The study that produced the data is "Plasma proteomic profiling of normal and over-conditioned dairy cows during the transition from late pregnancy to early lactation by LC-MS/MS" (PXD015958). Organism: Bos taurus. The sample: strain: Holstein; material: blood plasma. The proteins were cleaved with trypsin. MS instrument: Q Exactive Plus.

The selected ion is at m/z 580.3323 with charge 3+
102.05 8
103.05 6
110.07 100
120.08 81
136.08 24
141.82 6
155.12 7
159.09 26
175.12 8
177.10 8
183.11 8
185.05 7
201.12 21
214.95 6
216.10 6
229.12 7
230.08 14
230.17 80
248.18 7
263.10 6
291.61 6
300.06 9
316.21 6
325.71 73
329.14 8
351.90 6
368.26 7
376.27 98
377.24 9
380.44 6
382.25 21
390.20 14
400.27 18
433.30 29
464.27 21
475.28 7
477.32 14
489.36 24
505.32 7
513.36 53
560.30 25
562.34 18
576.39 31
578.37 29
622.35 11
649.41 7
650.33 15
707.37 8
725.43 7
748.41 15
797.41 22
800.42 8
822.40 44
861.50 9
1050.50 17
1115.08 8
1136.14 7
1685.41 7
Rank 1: [TMT6plex]-C[Carbamidomethyl]LGFDLDLSLK[TMT6plex], 0.99
Calculated monoisotopic mass: 1737.9741 Da
Error: +0.6 ppm
Share of listed intensity explained: 36%
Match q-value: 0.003
Protein: Complement component C9 (C9, Q3MHN2)
Protein positions: 385-395
Observed mass: 1737.975 Da
Ion assignments: y1 (376.27), immonium F (120.08), tag ion (230.17), b5 (822.40), y3 (576.39), b3 (560.30), y2 (489.36), b7 (1050.50), b1 (390.20), b4 (707.37)